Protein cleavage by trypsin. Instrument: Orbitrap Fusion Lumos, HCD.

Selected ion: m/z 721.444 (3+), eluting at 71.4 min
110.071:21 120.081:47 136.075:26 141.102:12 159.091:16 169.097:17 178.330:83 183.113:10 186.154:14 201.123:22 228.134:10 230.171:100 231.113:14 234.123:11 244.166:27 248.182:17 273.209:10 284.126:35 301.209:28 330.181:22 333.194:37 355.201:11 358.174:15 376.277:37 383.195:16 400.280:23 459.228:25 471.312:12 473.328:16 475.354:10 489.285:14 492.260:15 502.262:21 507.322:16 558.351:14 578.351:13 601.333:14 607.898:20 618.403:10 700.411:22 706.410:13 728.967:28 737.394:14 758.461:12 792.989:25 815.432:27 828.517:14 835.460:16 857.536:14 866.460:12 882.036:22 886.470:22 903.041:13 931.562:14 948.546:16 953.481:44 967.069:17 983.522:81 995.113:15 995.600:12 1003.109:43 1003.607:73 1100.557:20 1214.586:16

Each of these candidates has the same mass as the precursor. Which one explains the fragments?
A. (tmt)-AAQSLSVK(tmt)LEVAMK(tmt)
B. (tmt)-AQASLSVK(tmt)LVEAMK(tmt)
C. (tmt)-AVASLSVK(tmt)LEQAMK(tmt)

Choose C, (tmt)-AVASLSVK(tmt)LEQAMK(tmt). Matching b and y ions: 8 for A, 8 for B and 18 for C.

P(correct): 0.99
Fragment assignments: y1 376.277, y2 507.322, y3 578.351, y4 706.410, y5 835.460, y6 948.546, y12++ 882.036, y13++ 931.562, b1 301.209, b2 400.280, b3 471.312, b4 558.351, b6 758.461, b7 857.536, b8++ 607.898, b10++ 728.967, b11++ 792.989, b12++ 828.517, a1 273.209, cleaved tag 230.171